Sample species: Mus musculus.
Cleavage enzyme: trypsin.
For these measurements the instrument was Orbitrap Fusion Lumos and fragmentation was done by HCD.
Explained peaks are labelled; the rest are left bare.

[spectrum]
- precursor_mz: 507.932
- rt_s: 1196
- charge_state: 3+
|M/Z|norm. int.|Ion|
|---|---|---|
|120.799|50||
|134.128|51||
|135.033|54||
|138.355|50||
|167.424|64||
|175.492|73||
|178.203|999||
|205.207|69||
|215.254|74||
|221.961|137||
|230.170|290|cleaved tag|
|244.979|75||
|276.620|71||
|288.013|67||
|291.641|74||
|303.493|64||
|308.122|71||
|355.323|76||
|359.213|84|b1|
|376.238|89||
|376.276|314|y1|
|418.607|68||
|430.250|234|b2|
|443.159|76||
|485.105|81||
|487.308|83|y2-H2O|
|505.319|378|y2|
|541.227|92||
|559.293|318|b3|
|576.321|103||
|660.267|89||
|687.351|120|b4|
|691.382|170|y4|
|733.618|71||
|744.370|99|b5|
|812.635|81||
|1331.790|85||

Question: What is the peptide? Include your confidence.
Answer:
1. [TMT6plex]-EAEQGSGEEK[TMT6plex]: 99%